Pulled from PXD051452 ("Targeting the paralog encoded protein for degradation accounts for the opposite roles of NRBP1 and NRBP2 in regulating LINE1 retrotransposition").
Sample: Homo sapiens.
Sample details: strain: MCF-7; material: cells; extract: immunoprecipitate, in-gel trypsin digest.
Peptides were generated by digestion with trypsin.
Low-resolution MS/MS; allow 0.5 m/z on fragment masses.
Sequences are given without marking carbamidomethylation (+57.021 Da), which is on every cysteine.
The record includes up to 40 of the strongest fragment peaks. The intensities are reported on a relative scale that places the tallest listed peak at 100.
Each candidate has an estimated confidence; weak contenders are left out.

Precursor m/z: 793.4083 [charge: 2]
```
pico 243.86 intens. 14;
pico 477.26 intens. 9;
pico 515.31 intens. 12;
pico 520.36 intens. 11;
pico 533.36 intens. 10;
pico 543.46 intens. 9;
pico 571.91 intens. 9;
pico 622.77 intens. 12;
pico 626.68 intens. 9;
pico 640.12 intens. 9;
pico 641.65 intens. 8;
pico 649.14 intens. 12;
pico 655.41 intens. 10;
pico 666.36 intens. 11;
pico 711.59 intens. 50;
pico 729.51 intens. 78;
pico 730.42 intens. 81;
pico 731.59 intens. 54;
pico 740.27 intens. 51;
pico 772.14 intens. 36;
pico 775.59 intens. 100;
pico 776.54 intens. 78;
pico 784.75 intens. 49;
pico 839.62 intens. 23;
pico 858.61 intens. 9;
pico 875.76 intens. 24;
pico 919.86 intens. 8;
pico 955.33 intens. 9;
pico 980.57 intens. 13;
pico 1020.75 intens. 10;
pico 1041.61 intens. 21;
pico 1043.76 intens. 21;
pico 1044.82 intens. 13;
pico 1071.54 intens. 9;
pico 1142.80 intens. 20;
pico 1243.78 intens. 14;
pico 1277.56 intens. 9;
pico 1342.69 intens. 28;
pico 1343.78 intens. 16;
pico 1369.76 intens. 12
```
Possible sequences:
#1 GPTSTTSDKPAPTTPK, probability 0.90
Modified residues: none; Chemical formula: C67H112N18O26; Share of listed intensity explained: 40%; Bond coverage: 7 of 15; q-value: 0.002; From protein: Proteoglycan 4 (PRG4, Q92954); Protein positions: 809-824; Taxon: Homo sapiens; Observed mass: 1584.802 Da; Stretches of unproven order: G1-S4, S7-D8, P10-A11, P12-T14, P15-K16
Annotation:
```
pico 243.86 intens. 14 n/a;
pico 477.26 intens. 9 n/a;
pico 515.31 intens. 12 n/a;
pico 520.36 intens. 11 n/a;
pico 533.36 intens. 10 n/a;
pico 543.46 intens. 9 y5+;
pico 571.91 intens. 9 y11++;
pico 622.77 intens. 12 y12++;
pico 626.68 intens. 9 n/a;
pico 640.12 intens. 9 n/a;
pico 641.65 intens. 8 n/a;
pico 649.14 intens. 12 n/a;
pico 655.41 intens. 10 n/a;
pico 666.36 intens. 11 n/a;
pico 711.59 intens. 50 y7+;
pico 729.51 intens. 78 b8-H2O+;
pico 730.42 intens. 81 n/a;
pico 731.59 intens. 54 n/a;
pico 740.27 intens. 51 n/a;
pico 772.14 intens. 36 n/a;
pico 775.59 intens. 100 n/a;
pico 776.54 intens. 78 n/a;
pico 784.75 intens. 49 prec-H2O++;
pico 839.62 intens. 23 y8+;
pico 858.61 intens. 9 b9-NH3+;
pico 875.76 intens. 24 b9+;
pico 919.86 intens. 8 n/a;
pico 955.33 intens. 9 n/a;
pico 980.57 intens. 13 n/a;
pico 1020.75 intens. 10 n/a;
pico 1041.61 intens. 21 y10+;
pico 1043.76 intens. 21 b11+;
pico 1044.82 intens. 13 b11+ 13C;
pico 1071.54 intens. 9 n/a;
pico 1142.80 intens. 20 y11+;
pico 1243.78 intens. 14 y12+;
pico 1277.56 intens. 9 n/a;
pico 1342.69 intens. 28 b14+;
pico 1343.78 intens. 16 b14+ 13C;
pico 1369.76 intens. 12 n/a
```